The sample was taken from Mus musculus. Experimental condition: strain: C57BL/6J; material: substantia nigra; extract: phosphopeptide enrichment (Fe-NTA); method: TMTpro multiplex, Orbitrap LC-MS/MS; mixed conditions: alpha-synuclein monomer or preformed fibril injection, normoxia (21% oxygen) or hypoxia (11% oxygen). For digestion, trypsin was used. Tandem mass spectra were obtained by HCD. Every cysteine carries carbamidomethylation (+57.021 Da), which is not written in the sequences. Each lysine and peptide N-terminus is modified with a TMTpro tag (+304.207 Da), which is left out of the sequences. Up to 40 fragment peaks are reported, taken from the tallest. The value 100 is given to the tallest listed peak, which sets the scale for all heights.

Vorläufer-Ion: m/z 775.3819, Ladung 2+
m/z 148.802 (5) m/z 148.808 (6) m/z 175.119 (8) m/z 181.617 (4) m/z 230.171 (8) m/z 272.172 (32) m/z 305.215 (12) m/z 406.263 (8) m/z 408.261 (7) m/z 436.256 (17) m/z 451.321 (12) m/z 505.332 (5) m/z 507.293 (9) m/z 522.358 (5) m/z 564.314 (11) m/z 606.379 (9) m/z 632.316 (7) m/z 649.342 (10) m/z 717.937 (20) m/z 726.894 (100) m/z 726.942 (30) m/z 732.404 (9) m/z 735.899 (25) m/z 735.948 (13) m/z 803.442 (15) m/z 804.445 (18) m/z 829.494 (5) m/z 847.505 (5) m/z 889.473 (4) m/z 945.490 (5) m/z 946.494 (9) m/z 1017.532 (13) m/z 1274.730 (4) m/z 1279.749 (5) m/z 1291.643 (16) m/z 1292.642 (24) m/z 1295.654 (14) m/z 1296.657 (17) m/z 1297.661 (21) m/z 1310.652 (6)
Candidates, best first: {"MAGPAAPPGGS[+79.9663]PR": "99%"}
Modifications: phosphorylation on S11
Formula: C57[13C]7H106N17[15N]2O21PS
Backbone bonds with an ion: 7 of 12
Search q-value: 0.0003
Protein: Voltage-dependent P/Q-type calcium channel subunit alpha-1A (Cacna1a, P97445)
Species: Mus musculus
Annotation:
175.119 → y1
272.172 → y2
305.215 → cleaved tag
408.261 → a1
436.256 → b1
507.293 → b2
564.314 → b3
649.342 → y7-H3PO4
732.404 → b5
803.442 → b6
945.490 → y11-H3PO4